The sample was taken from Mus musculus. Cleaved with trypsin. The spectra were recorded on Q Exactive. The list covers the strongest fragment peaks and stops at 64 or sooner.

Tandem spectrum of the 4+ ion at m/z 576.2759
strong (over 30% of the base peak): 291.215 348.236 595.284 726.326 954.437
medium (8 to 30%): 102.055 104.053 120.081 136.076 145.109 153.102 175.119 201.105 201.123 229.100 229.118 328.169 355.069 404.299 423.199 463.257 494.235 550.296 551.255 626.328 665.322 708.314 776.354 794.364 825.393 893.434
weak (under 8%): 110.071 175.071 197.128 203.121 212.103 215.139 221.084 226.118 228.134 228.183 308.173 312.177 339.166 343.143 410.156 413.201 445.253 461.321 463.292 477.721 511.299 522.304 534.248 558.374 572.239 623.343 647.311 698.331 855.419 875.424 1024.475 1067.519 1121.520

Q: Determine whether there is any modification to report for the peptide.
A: Yes, an iTRAQ 4-plex tag on the N-terminus and an iTRAQ 4-plex tag on K18.

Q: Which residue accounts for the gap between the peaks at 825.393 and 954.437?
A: The difference is 129.044, which corresponds to glutamate (E), residue mass 129.043.

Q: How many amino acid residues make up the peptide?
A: 18 amino acid residues.

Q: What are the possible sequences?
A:
* [+144.1021]-YDATMVEINPMVEDSDGK[+144.1021]	99%

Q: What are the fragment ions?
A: {"348.236": "y2", "291.215": "y1", "726.326": "b5", "595.284": "b4", "954.437": "b7", "550.296": "y4", "794.364": "y6", "825.393": "b6", "145.109": "tag ion", "665.322": "y5", "423.199": "b2", "494.235": "b3", "708.314": "b5-H2O", "136.076": "imm Y", "229.100": "PM internal", "229.118": "VE internal", "893.434": "y7", "201.105": "PM-CO internal", "104.053": "imm M", "102.055": "imm E", "776.354": "y6-H2O", "328.169": "PMV internal", "201.123": "VE-CO internal", "308.173": "b1", "647.311": "y5-H2O", "228.134": "IN internal", "1121.520": "y9", "343.143": "NPM internal", "698.331": "a5", "212.103": "NP internal", "875.424": "y7-H2O", "572.239": "PMVED internal", "1024.475": "y8", "1067.519": "b8", "445.253": "y3-H2O"}

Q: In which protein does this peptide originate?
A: Succinate--CoA ligase [ADP-forming] subunit beta, mitochondrial (Sucla2, Q9Z2I9), residues 250 to 267.

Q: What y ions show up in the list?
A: y1, y2, y4, y5, y6, y7, y8 and y9.

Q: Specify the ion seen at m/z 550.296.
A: The ion observed at m/z 550.296 is y4. It represents the last 4 residues (SDGK), charge 1+.

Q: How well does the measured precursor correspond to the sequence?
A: The theoretical value, m/z 576.2760, yields a relative error of -0.1 ppm.